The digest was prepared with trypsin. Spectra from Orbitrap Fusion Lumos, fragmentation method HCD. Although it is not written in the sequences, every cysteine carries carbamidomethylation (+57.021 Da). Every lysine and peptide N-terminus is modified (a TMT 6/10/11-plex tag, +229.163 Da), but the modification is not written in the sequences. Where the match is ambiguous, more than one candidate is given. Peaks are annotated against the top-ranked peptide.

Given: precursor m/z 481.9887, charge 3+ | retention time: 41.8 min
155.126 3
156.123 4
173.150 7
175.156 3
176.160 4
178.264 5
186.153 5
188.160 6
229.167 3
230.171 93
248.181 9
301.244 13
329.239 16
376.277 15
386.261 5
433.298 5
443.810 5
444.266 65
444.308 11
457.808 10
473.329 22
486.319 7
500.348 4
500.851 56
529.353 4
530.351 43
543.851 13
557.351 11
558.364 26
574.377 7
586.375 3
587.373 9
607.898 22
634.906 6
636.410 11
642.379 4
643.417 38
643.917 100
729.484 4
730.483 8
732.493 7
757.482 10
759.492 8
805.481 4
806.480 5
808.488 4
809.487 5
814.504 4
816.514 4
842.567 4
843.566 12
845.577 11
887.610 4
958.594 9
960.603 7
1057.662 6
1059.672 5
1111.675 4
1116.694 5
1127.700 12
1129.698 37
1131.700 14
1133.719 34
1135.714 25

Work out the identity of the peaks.
whole tag (230.17), a1 (301.24), b1 (329.24), y1 (376.28), b2 (444.27), y4²⁺ (444.31), b4²⁺ (457.81), y2 (473.33), b5²⁺ (486.32), y5²⁺ (500.85), a3 (529.35), y3 (530.35), b3 (557.35), y6²⁺ (558.36), internal-DIK (586.38), y4 (887.61)

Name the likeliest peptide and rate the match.
VDIKGPK
How sure: near certain
Close rivals: none